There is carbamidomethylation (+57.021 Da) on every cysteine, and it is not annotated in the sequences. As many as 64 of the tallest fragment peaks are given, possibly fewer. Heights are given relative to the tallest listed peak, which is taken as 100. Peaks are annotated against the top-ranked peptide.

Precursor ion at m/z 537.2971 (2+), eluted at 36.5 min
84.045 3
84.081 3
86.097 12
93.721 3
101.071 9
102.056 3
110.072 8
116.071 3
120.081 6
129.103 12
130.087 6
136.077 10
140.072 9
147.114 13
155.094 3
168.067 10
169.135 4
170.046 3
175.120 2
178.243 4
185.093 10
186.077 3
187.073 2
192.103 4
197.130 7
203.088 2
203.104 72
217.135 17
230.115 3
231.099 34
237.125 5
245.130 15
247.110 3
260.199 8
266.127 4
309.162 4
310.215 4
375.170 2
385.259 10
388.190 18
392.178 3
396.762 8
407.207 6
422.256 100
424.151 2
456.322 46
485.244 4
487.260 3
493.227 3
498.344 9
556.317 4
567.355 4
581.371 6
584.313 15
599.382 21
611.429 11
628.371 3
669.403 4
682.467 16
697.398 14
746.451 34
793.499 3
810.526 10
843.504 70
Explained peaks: {"147.11": "y1+ +K", "260.20": "y2+ +I", "456.32": "y4+ +PV", "599.38": "y5+ +E[Methyl]", "746.45": "y6+ +F", "843.50": "y7+ +P", "422.26": "y7++", "231.10": "b2+ +TE", "129.10": "y1-H2O+", "130.09": "y1-NH3+", "581.37": "y5-H2O+", "203.10": "a2+", "169.14": "int PV-CO", "197.13": "int PV", "217.14": "int PF-CO", "245.13": "int PF", "310.22": "int PVI", "388.19": "int PFE[Methyl]", "485.24": "int PFE[Methyl]P", "487.26": "int FE[Methyl]PV", "584.31": "int PFE[Methyl]PV", "697.40": "int PFE[Methyl]PVI", "84.05": "imm(E-H2O)", "84.08": "imm(K-NH3)", "86.10": "imm(L/I)", "102.06": "imm(E)", "120.08": "imm(F)"}
Candidate: TEPFE[Methyl]PVIK
Confidence: 90%
Also possible: none close
Chemical formula: C51H80N10O15 | Calculated monoisotopic mass: 1072.5805 Da | Backbone bonds with an ion: 6 of 8 | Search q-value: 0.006 | Neutral mass: 1072.580 Da | Stretches of unproven order: T1-E2, P6-V7

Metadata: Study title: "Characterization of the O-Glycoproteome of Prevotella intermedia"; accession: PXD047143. The specimen is from Prevotella intermedia ATCC 25611 = DSM 20706. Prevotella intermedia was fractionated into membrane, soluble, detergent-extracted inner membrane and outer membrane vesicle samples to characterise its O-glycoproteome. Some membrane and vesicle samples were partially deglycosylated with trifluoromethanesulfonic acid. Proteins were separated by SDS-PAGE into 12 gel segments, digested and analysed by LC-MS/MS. Conditions of this sample: strain: ATCC 25611. Digested with trypsin. The mass spectrometer used was Orbitrap Fusion Lumos, with HCD as the fragmentation method.